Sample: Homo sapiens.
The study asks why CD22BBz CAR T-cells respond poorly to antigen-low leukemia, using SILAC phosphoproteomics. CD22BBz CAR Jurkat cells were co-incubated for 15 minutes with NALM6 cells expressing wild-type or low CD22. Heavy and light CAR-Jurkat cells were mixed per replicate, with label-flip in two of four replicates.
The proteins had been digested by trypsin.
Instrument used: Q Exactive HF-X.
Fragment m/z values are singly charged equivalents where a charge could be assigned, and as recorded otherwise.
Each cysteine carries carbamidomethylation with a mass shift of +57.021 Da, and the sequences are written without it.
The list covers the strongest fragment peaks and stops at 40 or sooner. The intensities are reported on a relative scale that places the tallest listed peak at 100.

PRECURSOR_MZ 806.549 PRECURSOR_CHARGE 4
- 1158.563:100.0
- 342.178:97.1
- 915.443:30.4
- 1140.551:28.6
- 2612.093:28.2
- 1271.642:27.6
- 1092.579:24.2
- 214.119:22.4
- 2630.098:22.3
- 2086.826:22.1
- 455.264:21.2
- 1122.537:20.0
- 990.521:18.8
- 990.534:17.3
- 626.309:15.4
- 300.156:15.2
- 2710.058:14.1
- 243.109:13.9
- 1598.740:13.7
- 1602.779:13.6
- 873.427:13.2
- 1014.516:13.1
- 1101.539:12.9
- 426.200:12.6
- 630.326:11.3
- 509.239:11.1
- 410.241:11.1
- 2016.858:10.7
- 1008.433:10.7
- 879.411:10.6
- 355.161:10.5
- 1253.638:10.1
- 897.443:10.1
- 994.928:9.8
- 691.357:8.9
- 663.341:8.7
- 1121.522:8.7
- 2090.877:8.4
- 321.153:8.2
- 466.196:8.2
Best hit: not identified